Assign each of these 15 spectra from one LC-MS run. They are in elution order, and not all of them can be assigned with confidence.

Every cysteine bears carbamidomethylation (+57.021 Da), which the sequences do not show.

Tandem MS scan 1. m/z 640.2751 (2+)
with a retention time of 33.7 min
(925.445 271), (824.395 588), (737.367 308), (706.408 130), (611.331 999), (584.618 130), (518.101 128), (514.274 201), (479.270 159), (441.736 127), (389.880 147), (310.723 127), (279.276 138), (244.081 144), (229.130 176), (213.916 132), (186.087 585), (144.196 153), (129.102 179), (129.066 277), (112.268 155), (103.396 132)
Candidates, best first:
- GAGATSGS(ph)PPAGRN (good, 95%)
Elemental formula: C47H79N18O22P | Calculated monoisotopic mass: 1278.5354 Da | Measured neutral mass: 1278.536 Da | Order not shown by the fragments: G1-A2, A4-S8, P10-N14
Peak labels: 129.066 b(2), 186.087 b(3), 479.270 int. PPAGR, 514.274 y(5), 611.331 y(6), 737.367 y(8)-H3PO4, 824.395 y(9)-H3PO4, 925.445 y(10)-H3PO4

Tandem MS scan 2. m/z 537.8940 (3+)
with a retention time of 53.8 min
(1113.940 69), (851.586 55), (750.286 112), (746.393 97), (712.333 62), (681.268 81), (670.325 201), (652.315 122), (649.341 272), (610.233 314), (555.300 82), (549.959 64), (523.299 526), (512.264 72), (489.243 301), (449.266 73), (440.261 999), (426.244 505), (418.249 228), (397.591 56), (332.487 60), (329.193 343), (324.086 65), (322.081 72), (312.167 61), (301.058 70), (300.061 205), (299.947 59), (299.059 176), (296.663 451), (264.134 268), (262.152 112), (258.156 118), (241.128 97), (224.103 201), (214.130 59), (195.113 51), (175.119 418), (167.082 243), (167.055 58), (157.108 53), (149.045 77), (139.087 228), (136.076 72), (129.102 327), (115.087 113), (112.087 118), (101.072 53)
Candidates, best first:
- RGS(ph)SAAASPGS(ph)PPPGR (tentative, 50%)
- RGSS(ph)AAASPGS(ph)PPPGR (tentative, 45%)
Positional isomers that this scan does not fully resolve.
Measured neutral mass: 1610.660 Da
Peak labels, assuming the first: 112.087 R-NH3 immonium, 157.108 y(1)-H2O, 175.119 y(1), 195.113 int. PP, 214.130 b(2), 262.152 y(5)++, 296.663 y(6)-H3PO4++, 312.167 y(3)-NH3, 322.081 int. PGS(ph), 329.193 y(3), 426.244 y(4), 512.264 b(6)-H3PO4, 523.299 y(5), 610.233 b(6), 649.341 y(7)-H3PO4, 670.325 b(8)-H3PO4, 681.268 b(7), 746.393 y(8)-H3PO4, 750.286 b(8)-H2O

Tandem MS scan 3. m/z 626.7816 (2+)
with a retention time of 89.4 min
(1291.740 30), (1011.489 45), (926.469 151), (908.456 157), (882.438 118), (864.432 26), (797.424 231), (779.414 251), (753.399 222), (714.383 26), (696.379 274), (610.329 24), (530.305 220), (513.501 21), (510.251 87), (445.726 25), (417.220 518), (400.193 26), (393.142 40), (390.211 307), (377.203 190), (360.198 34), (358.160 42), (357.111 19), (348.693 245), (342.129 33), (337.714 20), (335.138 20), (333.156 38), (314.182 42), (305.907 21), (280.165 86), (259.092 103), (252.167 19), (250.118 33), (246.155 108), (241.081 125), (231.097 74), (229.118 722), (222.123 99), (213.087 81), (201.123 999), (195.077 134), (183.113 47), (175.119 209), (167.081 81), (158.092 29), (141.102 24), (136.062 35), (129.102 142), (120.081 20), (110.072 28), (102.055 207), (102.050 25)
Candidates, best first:
- VEETS(ph)PLGNAR (good, 95%)
- VEET(ph)SPLGNAR (speculative, 5%)
Positional isomers that this scan does not fully resolve.
Elemental formula: C48H82N15O22P | Calculated monoisotopic mass: 1251.5496 Da | Measured neutral mass: 1251.549 Da | Order not shown by the fragments: V1-E2, T4-S5
Peak labels, assuming the first: 102.055 E immonium, 158.092 y(1)-NH3, 175.119 y(1), 201.123 a(2), 213.087 int. ET-H2O, 229.118 b(2), 231.097 int. ET, 241.081 int. EE-H2O, 246.155 y(2), 259.092 int. EE, 314.182 y(6)++, 348.693 y(7)-H3PO4++, 358.160 b(3), 360.198 y(3), 400.193 y(4)-NH3, 417.220 y(4), 530.305 y(5), 610.329 y(6)-NH3, 696.379 y(7)-H3PO4, 797.424 y(8)-H3PO4, 926.469 y(9)-H3PO4

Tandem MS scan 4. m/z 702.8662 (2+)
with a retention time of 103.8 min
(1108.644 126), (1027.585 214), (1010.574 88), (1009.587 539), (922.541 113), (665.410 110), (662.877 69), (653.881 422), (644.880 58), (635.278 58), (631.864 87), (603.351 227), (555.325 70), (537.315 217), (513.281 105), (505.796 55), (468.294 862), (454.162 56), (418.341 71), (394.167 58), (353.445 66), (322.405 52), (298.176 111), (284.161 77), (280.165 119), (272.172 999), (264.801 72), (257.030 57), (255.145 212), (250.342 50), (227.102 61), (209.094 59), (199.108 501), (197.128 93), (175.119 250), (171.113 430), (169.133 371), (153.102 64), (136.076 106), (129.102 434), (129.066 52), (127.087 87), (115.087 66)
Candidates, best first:
- TPVSGSLKS(ph)PVPR (good, 90%)
- TPVSGS(ph)LKSPVPR (speculative, 5%)
Positional isomers that this scan does not fully resolve.
Elemental formula: C58H102N17O21P | Calculated monoisotopic mass: 1403.7174 Da | Measured neutral mass: 1403.718 Da | Order not shown by the fragments: T1-P2, S4-S9, P10-V11
Peak labels, assuming the first: 169.133 int. PV-CO, 171.113 a(2), 175.119 y(1), 197.128 int. PV, 199.108 b(2), 255.145 y(2)-NH3, 272.172 y(2), 280.165 b(3)-H2O, 284.161 int. PVS, 298.176 b(3), 468.294 y(4), 537.315 y(5)-H3PO4, 603.351 y(12)-H3PO4++, 653.881 precursor-H3PO4++, 665.410 y(6)-H3PO4, 922.541 y(9)-H3PO4, 1009.587 y(10)-H3PO4, 1108.644 y(11)-H3PO4

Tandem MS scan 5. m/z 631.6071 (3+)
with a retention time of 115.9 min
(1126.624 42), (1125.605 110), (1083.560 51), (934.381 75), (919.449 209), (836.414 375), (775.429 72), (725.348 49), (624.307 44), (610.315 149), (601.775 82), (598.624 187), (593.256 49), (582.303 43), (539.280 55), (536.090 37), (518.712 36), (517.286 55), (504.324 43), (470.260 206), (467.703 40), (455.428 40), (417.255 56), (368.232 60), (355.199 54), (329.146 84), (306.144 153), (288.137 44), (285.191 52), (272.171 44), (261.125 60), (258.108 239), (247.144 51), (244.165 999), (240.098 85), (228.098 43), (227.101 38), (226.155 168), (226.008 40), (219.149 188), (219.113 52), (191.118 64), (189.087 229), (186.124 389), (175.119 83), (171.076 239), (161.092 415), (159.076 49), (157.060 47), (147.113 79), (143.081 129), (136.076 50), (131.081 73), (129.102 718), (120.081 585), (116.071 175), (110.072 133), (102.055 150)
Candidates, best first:
- TSSAFVGKT(ph)PEAS(ph)PEPK (firm, 98%)
Elemental formula: C76H123N19O33P2 | Calculated monoisotopic mass: 1891.8006 Da | Measured neutral mass: 1891.799 Da | Order not shown by the fragments: T1-S2, S3-T9, P10-E11, A12-S13, P14-E15
Peak labels: 102.055 E immonium, 120.081 F immonium, 129.102 y(1)-H2O, 131.081 int. SA-CO, 147.113 y(1), 159.076 int. SA, 161.092 a(2), 171.076 b(2)-H2O, 186.124 int. GK, 189.087 b(2), 191.118 int. AF-CO, 219.113 int. AF, 219.149 int. FV-CO, 226.155 y(2)-H2O, 227.101 int. PE, 244.165 y(2), 247.144 int. FV, 258.108 b(3)-H2O, 285.191 int. VGK, 306.144 int. SAF, 329.146 b(4)-H2O, 355.199 y(3)-H2O, 467.703 y(8)++, 470.260 y(4), 539.280 y(5)-H3PO4, 593.256 b(11)++, 601.775 y(11)-H3PO4++, 610.315 y(6)-H3PO4, 836.414 y(8)-H3PO4, 934.381 y(8)

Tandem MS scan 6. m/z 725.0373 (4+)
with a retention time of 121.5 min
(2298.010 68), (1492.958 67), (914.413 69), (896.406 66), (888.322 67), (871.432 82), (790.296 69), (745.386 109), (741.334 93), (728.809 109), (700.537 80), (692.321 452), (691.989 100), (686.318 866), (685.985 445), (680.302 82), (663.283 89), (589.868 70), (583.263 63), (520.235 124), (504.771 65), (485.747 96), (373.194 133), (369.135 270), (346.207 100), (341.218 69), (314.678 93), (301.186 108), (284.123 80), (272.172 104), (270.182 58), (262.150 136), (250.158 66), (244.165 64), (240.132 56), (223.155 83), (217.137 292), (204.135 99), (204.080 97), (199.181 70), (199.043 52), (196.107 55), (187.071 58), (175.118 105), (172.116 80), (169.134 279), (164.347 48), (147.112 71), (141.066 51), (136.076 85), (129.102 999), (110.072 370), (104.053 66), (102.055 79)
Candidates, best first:
- CAHLCMDS(ph)VKTSDDEVGS(ph)PKEESR (tentative, 40%)
- CAHLCMDSVKTS(ph)DDEVGS(ph)PKEESR (speculative, 30%)
- CAHLCMDSVKT(ph)SDDEVGS(ph)PKEESR (speculative, 15%)
- something else (speculative, 15%)
Positional isomers that this scan does not fully resolve.
Measured neutral mass: 2896.120 Da
Peak labels, assuming the first: 102.055 E immonium, 104.053 M immonium, 110.072 H immonium, 175.118 y(1), 204.080 a(2), 262.150 y(2), 369.135 b(3), 373.194 y(6)++, 485.747 y(9)-H3PO4++, 520.235 y(4), 700.537 precursor-H3PO4++++, 745.386 y(6), 871.432 y(8)-H3PO4, 888.322 b(7)

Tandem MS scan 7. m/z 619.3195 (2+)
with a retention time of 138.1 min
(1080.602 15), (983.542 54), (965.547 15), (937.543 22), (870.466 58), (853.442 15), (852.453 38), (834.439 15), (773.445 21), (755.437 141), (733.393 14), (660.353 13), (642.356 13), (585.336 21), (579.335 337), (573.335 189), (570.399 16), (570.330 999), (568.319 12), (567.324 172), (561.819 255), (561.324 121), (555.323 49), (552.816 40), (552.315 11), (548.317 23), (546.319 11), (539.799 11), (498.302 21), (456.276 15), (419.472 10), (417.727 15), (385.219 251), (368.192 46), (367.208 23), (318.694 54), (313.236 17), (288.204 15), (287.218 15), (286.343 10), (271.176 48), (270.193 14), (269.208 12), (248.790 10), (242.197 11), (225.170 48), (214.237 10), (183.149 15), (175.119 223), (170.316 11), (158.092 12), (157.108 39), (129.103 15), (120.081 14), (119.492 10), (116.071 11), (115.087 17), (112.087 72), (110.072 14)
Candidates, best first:
- RIDIS(ph)PSTLR (good, 85%)
- RIDISPS(ph)TLR (speculative, 10%)
Positional isomers that this scan does not fully resolve.
Elemental formula: C49H89N16O19P | Calculated monoisotopic mass: 1236.6228 Da | Measured neutral mass: 1236.624 Da | Order not shown by the fragments: R1-I2, P6-T8
Peak labels, assuming the first: 112.087 R-NH3 immonium, 157.108 y(1)-H2O, 158.092 y(1)-NH3, 175.119 y(1), 242.197 a(2), 270.193 b(2), 271.176 y(2)-NH3, 288.204 y(2), 367.208 b(3)-H2O, 368.192 b(3)-NH3, 385.219 b(3), 498.302 b(4), 555.323 y(5)-H2O, 567.324 b(5)-H3PO4, 570.330 precursor-H3PO4++, 573.335 y(5), 642.356 y(6)-H3PO4, 755.437 y(7)-H3PO4, 852.453 b(8)-H3PO4, 870.466 y(8)-H3PO4, 965.547 b(9)-H3PO4

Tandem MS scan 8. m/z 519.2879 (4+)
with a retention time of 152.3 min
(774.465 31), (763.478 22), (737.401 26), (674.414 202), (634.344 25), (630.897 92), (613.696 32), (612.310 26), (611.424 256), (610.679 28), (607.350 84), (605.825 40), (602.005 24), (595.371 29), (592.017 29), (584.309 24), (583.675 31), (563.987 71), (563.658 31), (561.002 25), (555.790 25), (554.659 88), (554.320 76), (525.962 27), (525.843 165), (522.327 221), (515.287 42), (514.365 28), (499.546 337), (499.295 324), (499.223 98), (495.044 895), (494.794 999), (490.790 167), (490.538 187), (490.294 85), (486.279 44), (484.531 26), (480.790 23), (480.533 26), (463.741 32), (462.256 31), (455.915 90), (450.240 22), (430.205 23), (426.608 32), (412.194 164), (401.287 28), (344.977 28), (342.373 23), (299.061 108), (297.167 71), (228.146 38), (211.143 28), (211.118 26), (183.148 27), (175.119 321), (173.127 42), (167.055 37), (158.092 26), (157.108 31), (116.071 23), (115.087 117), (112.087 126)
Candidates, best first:
- RAS(ph)DSLSARPSVRPLLLR (tentative, 60%)
- RASDS(ph)LSARPSVRPLLLR (speculative, 30%)
- RASDSLS(ph)ARPSVRPLLLR (speculative, 5%)
Positional isomers that this scan does not fully resolve.
Measured neutral mass: 2073.122 Da
Peak labels, assuming the first: 112.087 R-NH3 immonium, 157.108 y(1)-H2O, 158.092 y(1)-NH3, 175.119 y(1), 183.148 int. PL-CO, 211.118 b(2)-NH3, 211.143 int. PL, 228.146 b(2), 297.167 b(3)-H3PO4, 401.287 y(3), 412.194 b(4)-H3PO4, 426.608 y(11)+++, 463.741 b(9)-H3PO4++, 494.794 precursor-H3PO4++++, 495.044 precursor-H3PO4++++ iso1, 499.223 b(5)-H3PO4, 522.327 y(14)+++, 525.843 y(9)++, 555.790 b(11)-H3PO4++, 611.424 y(5), 612.310 b(6)-H3PO4, 630.897 y(11)-NH3++, 674.414 y(12)-NH3++

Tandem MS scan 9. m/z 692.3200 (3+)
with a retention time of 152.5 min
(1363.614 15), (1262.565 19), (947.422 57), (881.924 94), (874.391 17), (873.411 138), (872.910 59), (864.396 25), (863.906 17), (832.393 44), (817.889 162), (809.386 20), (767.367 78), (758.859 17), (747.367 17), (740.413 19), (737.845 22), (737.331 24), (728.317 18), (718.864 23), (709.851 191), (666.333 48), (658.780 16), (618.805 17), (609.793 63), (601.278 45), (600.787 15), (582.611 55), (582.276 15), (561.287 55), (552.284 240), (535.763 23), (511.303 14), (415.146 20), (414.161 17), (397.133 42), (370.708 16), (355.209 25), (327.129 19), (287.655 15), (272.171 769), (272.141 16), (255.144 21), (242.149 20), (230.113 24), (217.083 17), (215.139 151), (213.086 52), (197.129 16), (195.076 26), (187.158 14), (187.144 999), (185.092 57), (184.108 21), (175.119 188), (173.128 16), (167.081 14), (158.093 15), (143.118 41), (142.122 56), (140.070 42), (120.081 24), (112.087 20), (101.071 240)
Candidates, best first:
- TLQTDSIDSFETQRT(ph)PR (good, 95%)
Elemental formula: C83H136N25O35P | Calculated monoisotopic mass: 2073.9368 Da | Measured neutral mass: 2073.938 Da | Order not shown by the fragments: T1-L2, Q3-I7, S9-T15
Peak labels: 101.071 Q immonium, 112.087 R-NH3 immonium, 120.081 F immonium, 158.093 y(1)-NH3, 175.119 y(1), 187.144 a(2), 197.129 b(2)-H2O, 215.139 b(2), 217.083 int. TD, 230.113 int. QT, 242.149 int. LQ, 255.144 y(2)-NH3, 272.171 y(2), 355.209 y(3)-H3PO4, 370.708 y(6)-H3PO4++, 552.284 y(9)-H3PO4++, 601.278 y(9)++, 609.793 y(10)-H3PO4++, 658.780 y(10)++, 666.333 y(11)-H3PO4++, 709.851 y(12)-H3PO4++, 740.413 y(6)-H3PO4, 767.367 y(13)-H3PO4++, 817.889 y(14)-H3PO4++, 881.924 y(15)-H3PO4++

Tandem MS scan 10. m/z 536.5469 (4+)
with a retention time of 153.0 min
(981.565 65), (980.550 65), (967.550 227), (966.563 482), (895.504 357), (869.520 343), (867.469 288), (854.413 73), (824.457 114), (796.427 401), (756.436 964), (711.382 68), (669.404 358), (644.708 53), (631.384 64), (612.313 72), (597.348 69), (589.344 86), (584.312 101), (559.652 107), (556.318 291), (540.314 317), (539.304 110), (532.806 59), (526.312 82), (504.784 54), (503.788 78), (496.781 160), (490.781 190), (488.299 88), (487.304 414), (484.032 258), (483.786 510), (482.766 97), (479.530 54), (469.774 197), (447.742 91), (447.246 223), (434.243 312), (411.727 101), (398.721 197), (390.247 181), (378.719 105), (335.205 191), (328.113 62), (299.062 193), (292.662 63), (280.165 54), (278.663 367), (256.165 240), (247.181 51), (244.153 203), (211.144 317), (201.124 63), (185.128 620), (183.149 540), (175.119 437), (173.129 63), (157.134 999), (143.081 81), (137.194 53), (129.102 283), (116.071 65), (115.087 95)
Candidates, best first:
- LAALKRPDDVPLSLS(ph)PSKR (firm, 99%)
Elemental formula: C91H160N27O30P | Calculated monoisotopic mass: 2142.1562 Da | Measured neutral mass: 2142.158 Da | Order not shown by the fragments: L1-A2, L4-D9, P11-L12, S13-S15, S17-K18
Peak labels: 115.087 int. AA-CO, 143.081 int. AA, 157.134 a(2), 173.129 int. LS-CO, 175.119 y(1), 183.149 int. PL-CO, 185.128 b(2), 201.124 int. LS, 211.144 int. PL, 244.153 y(4)++, 256.165 b(3), 278.663 y(5)-H3PO4++, 328.113 int. PDD, 335.205 y(6)-H3PO4++, 378.719 y(7)-H3PO4++, 390.247 y(3), 483.786 y(9)-H3PO4++, 487.304 y(4), 490.781 b(9)++, 540.314 b(10)++, 556.318 y(5)-H3PO4, 669.404 y(6)-H3PO4, 756.436 y(7)-H3PO4, 854.413 y(7), 869.520 y(8)-H3PO4, 966.563 y(9)-H3PO4, 980.550 b(9)

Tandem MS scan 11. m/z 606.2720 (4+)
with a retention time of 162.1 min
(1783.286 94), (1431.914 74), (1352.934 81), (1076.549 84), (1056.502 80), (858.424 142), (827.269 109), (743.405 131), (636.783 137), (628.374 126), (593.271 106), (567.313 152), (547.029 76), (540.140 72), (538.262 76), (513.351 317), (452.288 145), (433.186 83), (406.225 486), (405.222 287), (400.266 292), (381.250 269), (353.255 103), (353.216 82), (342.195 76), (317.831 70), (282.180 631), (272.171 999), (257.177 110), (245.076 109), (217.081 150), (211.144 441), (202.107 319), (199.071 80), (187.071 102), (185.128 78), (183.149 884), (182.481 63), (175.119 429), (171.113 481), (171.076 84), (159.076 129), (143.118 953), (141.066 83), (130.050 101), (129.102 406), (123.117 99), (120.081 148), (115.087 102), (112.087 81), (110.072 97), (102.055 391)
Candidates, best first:
- AVPIAVADEGESES(ph)EDDDLKPR (good, 85%)
- AVPIAVADEGES(ph)ESEDDDLKPR (speculative, 10%)
Positional isomers that this scan does not fully resolve.
Elemental formula: C97H157N26O44P | Calculated monoisotopic mass: 2421.0585 Da | Measured neutral mass: 2421.059 Da | Order not shown by the fragments: A1-V2, P3-I4, V6-E15
Peak labels, assuming the first: 102.055 E immonium, 112.087 R-NH3 immonium, 143.118 a(2), 159.076 int. AD-CO, 171.113 b(2), 175.119 y(1), 183.149 int. PI-CO, 185.128 int. IA, 187.071 int. AD, 199.071 int. ES-H2O, 211.144 int. PI, 217.081 int. ES, 245.076 int. DE, 257.177 y(4)++, 272.171 y(2), 282.180 int. PIA, 353.255 a(4), 381.250 b(4), 400.266 y(3), 452.288 b(5), 513.351 y(4), 567.313 int. PIAVAD, 593.271 y(10)-H3PO4++, 628.374 y(5), 636.783 y(11)-H3PO4++, 743.405 y(6), 858.424 y(7), 1056.502 y(9)-H3PO4

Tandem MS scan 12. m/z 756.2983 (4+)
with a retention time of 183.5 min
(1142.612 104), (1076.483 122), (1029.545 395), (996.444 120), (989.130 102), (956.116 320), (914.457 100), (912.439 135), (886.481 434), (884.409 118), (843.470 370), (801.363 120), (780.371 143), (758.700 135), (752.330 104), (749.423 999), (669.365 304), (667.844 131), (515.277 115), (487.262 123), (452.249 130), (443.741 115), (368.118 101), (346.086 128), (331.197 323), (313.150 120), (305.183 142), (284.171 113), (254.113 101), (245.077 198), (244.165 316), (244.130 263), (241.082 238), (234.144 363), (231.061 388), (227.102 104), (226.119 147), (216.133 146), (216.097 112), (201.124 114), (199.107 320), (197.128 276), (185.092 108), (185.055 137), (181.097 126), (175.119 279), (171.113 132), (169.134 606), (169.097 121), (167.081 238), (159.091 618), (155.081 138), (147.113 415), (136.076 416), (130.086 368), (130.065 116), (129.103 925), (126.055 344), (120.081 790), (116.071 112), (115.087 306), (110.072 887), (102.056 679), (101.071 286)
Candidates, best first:
- SGVS(ph)SDNEDDDDEEDGNYLHPSLFASK (tentative, 55%)
- SGVSS(ph)DNEDDDDEEDGNYLHPSLFASK (speculative, 25%)
- SGVSSDNEDDDDEEDGNY(ph)LHPSLFASK (speculative, 5%)
- S(ph)GVSSDNEDDDDEEDGNYLHPSLFASK (speculative, 5%)
Positional isomers that this scan does not fully resolve.
Measured neutral mass: 3021.164 Da
Peak labels, assuming the first: 102.056 E immonium, 110.072 H immonium, 120.081 F immonium, 129.103 y(1)-H2O, 130.086 y(1)-NH3, 136.076 Y immonium, 147.113 y(1), 216.133 a(3), 226.119 b(3)-H2O, 234.144 y(2), 244.130 b(3), 305.183 y(3), 313.150 b(4)-H3PO4, 346.086 int. DDD, 443.741 y(8)++, 452.249 y(4), 749.423 y(7), 780.371 y(14)-H2O++, 886.481 y(8)

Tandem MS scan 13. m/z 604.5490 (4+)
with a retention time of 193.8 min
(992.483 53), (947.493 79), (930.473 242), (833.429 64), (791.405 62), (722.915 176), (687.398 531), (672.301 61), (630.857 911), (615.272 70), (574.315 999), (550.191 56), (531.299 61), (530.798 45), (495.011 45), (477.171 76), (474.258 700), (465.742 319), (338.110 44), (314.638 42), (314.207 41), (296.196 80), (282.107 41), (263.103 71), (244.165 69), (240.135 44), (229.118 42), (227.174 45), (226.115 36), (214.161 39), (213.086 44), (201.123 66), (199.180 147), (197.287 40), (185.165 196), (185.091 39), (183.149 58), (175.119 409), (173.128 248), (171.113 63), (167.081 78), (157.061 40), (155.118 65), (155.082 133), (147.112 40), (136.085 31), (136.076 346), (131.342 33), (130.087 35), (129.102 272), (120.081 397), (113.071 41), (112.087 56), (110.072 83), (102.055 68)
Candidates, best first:
- LGS(ph)PDYGNSALLSLPGYRPTTR (firm, 98%)
Elemental formula: C103H164N29O36P | Calculated monoisotopic mass: 2414.1631 Da | Measured neutral mass: 2414.167 Da | Order not shown by the fragments: L1-G2, P4-D5, Y6-S9, P15-T21
Peak labels: 112.087 R-NH3 immonium, 136.076 Y immonium, 155.082 int. PG, 171.113 b(2), 173.128 int. LS-CO, 175.119 y(1), 185.091 int. PD-CO, 199.180 int. LL-CO, 201.123 int. LS, 213.086 int. PD, 227.174 int. LL, 240.135 b(3)-H3PO4, 296.196 int. LLS-H2O, 314.207 int. LLS, 338.110 b(3), 465.742 y(8)-NH3++, 530.798 y(9)++, 550.191 b(5), 574.315 y(10)++, 615.272 b(6)-H3PO4, 630.857 y(11)++, 672.301 b(7)-H3PO4, 687.398 y(12)++, 722.915 y(13)++, 833.429 y(7)-NH3, 930.473 y(8)-NH3, 947.493 y(8)

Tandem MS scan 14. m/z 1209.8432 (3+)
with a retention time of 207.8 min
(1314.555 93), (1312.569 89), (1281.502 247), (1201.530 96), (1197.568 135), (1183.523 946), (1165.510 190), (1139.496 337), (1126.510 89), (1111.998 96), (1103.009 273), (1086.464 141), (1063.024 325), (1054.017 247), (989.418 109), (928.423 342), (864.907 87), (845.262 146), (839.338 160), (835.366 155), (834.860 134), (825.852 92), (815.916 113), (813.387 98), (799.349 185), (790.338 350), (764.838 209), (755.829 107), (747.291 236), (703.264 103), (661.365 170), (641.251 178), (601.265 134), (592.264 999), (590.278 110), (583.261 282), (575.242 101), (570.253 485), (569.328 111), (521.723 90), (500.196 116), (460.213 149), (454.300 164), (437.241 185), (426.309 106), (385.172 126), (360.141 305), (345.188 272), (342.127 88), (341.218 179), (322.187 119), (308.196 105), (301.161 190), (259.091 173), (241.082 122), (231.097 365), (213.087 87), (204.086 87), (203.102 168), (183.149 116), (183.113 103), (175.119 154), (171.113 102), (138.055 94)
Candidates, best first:
- LGLGIDEDDPTADDTSAAVTEEMPPLEGDDDTS(ph)R (tentative, 60%)
- LGLGIDEDDPTADDTSAAVTEEMPPLEGDDDT(ph)SR (speculative, 35%)
Positional isomers that this scan does not fully resolve.
Measured neutral mass: 3626.508 Da
Peak labels, assuming the first: 171.113 b(2), 175.119 y(1), 203.102 int. TE-CO, 213.087 int. DP, 231.097 int. TE, 241.082 int. EE-H2O, 259.091 int. EE, 308.196 int. PPL, 341.218 b(4), 342.127 int. TEE-H2O, 345.188 y(3)-H3PO4, 360.141 int. TEE, 385.172 int. DPTA, 426.309 a(5), 437.241 int. PPLE, 454.300 b(5), 460.213 y(4)-H3PO4, 500.196 int. PTADD, 569.328 b(6), 575.242 y(5)-H3PO4, 592.264 y(11)-H3PO4++, 641.251 y(11)++, 747.291 y(7)-H3PO4, 813.387 b(8), 845.262 y(7), 928.423 b(9), 989.418 y(9)-H3PO4, 1086.464 y(10)-H3PO4, 1126.510 b(11), 1183.523 y(11)-H3PO4, 1197.568 b(12), 1281.502 y(11), 1312.569 b(13), 1314.555 y(12)-H3PO4

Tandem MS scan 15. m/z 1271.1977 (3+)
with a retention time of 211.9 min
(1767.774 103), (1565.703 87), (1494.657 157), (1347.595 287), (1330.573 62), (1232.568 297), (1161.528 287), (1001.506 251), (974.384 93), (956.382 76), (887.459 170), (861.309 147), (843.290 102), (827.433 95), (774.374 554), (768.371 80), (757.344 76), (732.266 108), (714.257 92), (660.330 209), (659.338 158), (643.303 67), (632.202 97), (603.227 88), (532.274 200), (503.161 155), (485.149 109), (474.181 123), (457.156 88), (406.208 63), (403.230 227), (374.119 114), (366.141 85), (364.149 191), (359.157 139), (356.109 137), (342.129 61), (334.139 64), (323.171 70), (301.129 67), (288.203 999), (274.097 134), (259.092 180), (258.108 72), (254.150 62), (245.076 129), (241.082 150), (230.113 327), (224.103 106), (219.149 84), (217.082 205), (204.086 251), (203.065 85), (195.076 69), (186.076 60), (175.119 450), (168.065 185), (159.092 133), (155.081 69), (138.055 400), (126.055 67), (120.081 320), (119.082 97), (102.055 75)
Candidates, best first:
- TQEDEEEISTS(ph)PGVSEFVSDAFDACNLNQEDLR (fair, 65%)
- TQEDEEEIS(ph)TSPGVSEFVSDAFDACNLNQEDLR (speculative, 10%)
- TQEDEEEIST(ph)SPGVSEFVSDAFDACNLNQEDLR (speculative, 10%)
- TQEDEEEISTSPGVS(ph)EFVSDAFDACNLNQEDLR (speculative, 10%)
Positional isomers that this scan does not fully resolve.
Measured neutral mass: 3810.571 Da
Peak labels, assuming the first: 102.055 E immonium, 120.081 F immonium, 155.081 int. PG, 175.119 y(1), 203.065 int. SD, 217.082 int. SE, 230.113 b(2), 241.082 int. EE-H2O, 245.076 int. ED, 254.150 int. PGV, 258.108 int. QE, 259.092 int. EE, 288.203 y(2), 334.139 int. DAF, 342.129 b(3)-NH3, 356.109 int. EDE-H2O, 359.157 b(3), 364.149 int. SEF, 374.119 int. EDE, 403.230 y(3), 457.156 b(4)-NH3, 474.181 b(4), 503.161 int. EDEE, 532.274 y(4), 603.227 b(5), 643.303 y(5)-NH3, 660.330 y(5), 714.257 b(6)-H2O, 732.266 b(6), 757.344 y(6)-NH3, 774.374 y(6), 843.290 b(7)-H2O, 861.309 b(7), 887.459 y(7), 956.382 b(8)-H2O, 974.384 b(8), 1001.506 y(8), 1161.528 y(9), 1232.568 y(10), 1330.573 y(11)-NH3, 1347.595 y(11), 1494.657 y(12), 1565.703 y(13), 1767.774 y(15)

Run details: Sample organism: Homo sapiens. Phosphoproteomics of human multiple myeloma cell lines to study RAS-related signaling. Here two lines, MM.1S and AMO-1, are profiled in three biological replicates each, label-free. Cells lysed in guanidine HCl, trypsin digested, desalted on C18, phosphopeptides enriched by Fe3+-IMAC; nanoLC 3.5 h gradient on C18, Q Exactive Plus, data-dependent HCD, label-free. Sample conditions: health: multiple myeloma; strain: MM.1S; extract: phosphopeptide enrichment (Fe3+-IMAC). The peptides result from digestion with trypsin. Fragment spectra were generated by HCD and measured on Q Exactive Plus.